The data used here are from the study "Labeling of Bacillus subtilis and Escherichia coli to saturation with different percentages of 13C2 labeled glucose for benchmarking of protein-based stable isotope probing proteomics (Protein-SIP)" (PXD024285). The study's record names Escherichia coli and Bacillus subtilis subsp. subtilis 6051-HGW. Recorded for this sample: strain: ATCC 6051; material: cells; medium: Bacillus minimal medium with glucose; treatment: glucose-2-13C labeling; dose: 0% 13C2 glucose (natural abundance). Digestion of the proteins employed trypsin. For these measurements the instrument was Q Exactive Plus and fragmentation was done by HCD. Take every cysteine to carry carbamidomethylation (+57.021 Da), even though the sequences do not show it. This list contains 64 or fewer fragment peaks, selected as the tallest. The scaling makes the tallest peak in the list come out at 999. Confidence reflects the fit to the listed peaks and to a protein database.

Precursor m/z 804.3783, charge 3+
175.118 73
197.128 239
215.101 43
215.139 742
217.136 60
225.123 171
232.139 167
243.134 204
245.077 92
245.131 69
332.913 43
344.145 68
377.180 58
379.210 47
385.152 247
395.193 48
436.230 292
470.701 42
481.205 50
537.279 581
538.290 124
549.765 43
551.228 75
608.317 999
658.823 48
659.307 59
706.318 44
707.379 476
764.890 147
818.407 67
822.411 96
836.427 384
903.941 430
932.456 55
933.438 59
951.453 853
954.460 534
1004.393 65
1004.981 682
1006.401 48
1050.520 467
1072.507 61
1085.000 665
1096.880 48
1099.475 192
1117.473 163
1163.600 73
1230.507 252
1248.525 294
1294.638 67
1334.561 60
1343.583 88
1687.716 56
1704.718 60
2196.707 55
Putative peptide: ELCTTYDVLMIVDEVATGFGR with a sodium ion in place of a proton (+21.982 Da); the site is not settled [highly likely]
Identified fragments: y(6)+ = 608.317 | y(9)+ = 951.453 | a(2)+ = 215.139 | y(18)++ = 1004.981 | y(19)++ = 1085.000 | y(5)+ = 537.279 | y(17)++ = 954.460 | y(7)+ = 707.379 | y(10)+ = 1050.520 | y(16)++ = 903.941 | y(8)+ = 836.427 | b(10)+ = 1248.525 | y(4)+ = 436.230 | b(10)-H2O+ = 1230.507 | b(3)-H2O+ = 385.152 | b(2)+ = 243.134 | b(9)-H2O+ = 1099.475 | b(2)-H2O+ = 225.123 | y(2)+ = 232.139 | b(9)+ = 1117.473 | y(15)++ = 822.411 | int. DE = 245.077 | b(11)-H2O+ = 1343.583 | y(1)+ = 175.118 | y(11)+ = 1163.600 | int. LM = 245.131 | int. VDE = 344.145 | y(12)+ = 1294.638 | y(8)-H2O+ = 818.407 | b(8)+ = 1004.393 | b(14)+ = 1704.718 | int. LM-CO = 217.136 | y(9)-H2O+ = 933.438 | int. ATGF = 377.180 | int. D(+21.98)VLM = 481.205 | y(3)+ = 379.210 | int. VD = 215.101